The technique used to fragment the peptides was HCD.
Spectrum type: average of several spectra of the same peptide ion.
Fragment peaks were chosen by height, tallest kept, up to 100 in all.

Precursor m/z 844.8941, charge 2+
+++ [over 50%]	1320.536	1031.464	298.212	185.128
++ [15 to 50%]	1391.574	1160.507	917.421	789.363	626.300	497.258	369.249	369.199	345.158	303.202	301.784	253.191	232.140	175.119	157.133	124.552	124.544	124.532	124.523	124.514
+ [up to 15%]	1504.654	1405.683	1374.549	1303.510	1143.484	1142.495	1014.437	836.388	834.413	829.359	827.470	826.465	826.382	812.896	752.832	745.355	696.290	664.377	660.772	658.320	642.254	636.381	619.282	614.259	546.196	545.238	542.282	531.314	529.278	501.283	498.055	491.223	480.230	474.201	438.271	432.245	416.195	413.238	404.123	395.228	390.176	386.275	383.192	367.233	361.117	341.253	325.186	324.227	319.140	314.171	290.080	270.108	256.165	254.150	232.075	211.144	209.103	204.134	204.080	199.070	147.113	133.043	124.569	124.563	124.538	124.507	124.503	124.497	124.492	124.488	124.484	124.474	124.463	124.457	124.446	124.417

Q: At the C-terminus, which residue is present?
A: R, that is, arginine.

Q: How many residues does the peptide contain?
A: 15 residues in total.

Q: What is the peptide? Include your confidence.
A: LALAC[Carbamidomethyl]ENAGYEQHGR
Estimated confidence: confident

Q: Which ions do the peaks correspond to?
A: 133.043 [Imm-C(cam)] | 157.133 [a(2)] | 175.119 [y(1)] | 185.128 [b(2)] | 204.080 [internal-AC[Carbamidomethyl]-28] | 232.075 [internal-AC[Carbamidomethyl]] | 232.140 [y(2)] | 256.165 [internal-ALA] | 290.080 [internal-C[Carbamidomethyl]E] | 298.212 [b(3)] | 341.253 [a(4)] | 345.158 [internal-LAC[Carbamidomethyl]] | 361.117 [internal-AC[Carbamidomethyl]E] | 369.199 [y(3)] | 369.249 [b(4)] | 404.123 [internal-C[Carbamidomethyl]EN] | 416.195 [internal-ALAC[Carbamidomethyl]] | 474.201 [internal-LAC[Carbamidomethyl]E] | 480.230 [y(4)-17] | 497.258 [y(4)] | 501.283 [a(5)] | 529.278 [b(5)] | 626.300 [y(5)] | 658.320 [b(6)] | 660.772 [y(11)^2] | 696.290 [y(12)^2] | 752.832 [y(13)^2] | 789.363 [y(6)] | 826.382 [b(8)-17] | 829.359 [y(7)-17] | 917.421 [y(8)] | 1014.437 [y(9)-17] | 1031.464 [y(9)] | 1142.495 [y(10)-18] | 1143.484 [y(10)-17] | 1160.507 [y(10)] | 1303.510 [y(11)-17] | 1374.549 [y(12)-17] | 1391.574 [y(12)] | 1504.654 [y(13)]

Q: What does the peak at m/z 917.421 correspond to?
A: The m/z 917.421 peak is y(8), meaning the last 8 residues (AGYEQHGR), charge 1+.

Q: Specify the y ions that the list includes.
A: y1, y2, y3, y4, y5, y6, y8, y9, y10, y11, y12 and y13.